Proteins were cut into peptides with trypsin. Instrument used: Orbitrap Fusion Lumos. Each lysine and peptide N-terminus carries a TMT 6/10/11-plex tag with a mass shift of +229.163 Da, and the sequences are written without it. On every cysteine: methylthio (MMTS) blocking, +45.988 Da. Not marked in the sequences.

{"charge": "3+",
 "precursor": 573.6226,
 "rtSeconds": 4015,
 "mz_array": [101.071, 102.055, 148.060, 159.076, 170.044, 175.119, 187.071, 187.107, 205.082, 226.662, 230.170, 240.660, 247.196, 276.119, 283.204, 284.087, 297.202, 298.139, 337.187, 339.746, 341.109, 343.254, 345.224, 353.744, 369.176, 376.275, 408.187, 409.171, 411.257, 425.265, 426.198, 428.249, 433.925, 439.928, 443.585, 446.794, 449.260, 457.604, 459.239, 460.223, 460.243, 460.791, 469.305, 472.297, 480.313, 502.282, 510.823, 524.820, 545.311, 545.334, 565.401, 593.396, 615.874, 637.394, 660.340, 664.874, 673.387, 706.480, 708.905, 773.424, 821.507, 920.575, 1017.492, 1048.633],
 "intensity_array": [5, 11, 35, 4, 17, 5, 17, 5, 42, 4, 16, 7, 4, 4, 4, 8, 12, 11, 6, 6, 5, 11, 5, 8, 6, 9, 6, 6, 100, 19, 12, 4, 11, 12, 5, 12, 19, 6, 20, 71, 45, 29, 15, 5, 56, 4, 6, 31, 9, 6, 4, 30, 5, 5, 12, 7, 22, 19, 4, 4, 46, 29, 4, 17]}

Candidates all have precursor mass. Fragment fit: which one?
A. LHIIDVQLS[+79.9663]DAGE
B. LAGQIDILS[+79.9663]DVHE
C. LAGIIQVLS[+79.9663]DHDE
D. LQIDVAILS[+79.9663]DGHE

Select A (LHIIDVQLS[+79.9663]DAGE).

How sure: 0.99
Peak annotations:
b5^2+: 411.257
b2: 480.313
b5: 821.507
y2: 205.082
y1: 148.060
b7^2+: 524.820
b3: 593.396
b6^2+: 460.791
b6: 920.575
b10-H3PO4^2+: 673.387
b4: 706.480
y2-H2O: 187.071
b7: 1048.633
tag ion: 230.170
b3^2+: 297.202
b1: 343.254
imm. E: 102.055
b4^2+: 353.744
b2^2+: 240.660
imm. Q: 101.071
b9-H3PO4^2+: 615.874
b11-H3PO4^2+: 708.905
y3: 276.119
a3: 565.401